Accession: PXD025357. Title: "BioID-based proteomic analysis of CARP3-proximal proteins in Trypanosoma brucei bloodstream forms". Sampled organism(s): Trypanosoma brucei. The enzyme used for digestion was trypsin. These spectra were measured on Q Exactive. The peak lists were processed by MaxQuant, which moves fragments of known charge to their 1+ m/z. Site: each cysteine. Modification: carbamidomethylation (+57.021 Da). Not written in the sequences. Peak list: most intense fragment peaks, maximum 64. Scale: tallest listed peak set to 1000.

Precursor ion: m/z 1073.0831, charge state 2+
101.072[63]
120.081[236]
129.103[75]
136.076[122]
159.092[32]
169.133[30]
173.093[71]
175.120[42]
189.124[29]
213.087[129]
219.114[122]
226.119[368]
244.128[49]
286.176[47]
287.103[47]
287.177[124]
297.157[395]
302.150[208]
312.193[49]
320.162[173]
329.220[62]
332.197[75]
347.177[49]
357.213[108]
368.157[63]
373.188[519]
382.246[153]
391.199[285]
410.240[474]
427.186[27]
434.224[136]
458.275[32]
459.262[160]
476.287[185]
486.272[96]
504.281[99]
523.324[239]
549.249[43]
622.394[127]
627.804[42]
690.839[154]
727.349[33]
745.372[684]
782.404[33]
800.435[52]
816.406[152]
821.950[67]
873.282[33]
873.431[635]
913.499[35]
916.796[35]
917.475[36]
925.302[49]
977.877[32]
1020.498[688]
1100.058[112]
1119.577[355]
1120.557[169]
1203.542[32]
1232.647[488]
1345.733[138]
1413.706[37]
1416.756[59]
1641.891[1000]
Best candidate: FATALPQAIIVFGAPVDDTAK (0.99)
Error: -0.1 ppm; Share of listed intensity explained: 81%; Cleavages seen: 14 of 20; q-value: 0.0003; Precursor neutral mass: 2144.152 Da; Order not shown by the fragments: F1-A2, P6-Q7, P15-V16, D18-K21
Peak identities: y(4) = 434.224, y(5) = 549.249, y(7) = 745.372, y(8) = 816.406, y(9) = 873.431, y(10) = 1020.498, y(11) = 1119.577, y(12) = 1232.647, y(13) = 1345.733, y(14) = 1416.756, y(16) = 1641.891, b(2) = 219.114, b(3) = 320.162, b(4) = 391.199, b(5) = 504.281, b(8) = 800.435, b(9) = 913.499, y(1)-H2O = 129.103, y(7)-H2O = 727.349, b(3)-H2O = 302.150, b(4)-H2O = 373.188, b(5)-H2O = 486.272, b(8)-H2O = 782.404, a(5) = 476.287, internal AT = 173.093, internal PQ = 226.119, internal ATA = 244.128, internal TAL = 286.176, internal PQA = 297.157, internal ATAL = 357.213, internal ALPQ = 410.240, internal PQAII = 523.324, internal PQAIIV = 622.394, Q immonium = 101.072, F immonium = 120.081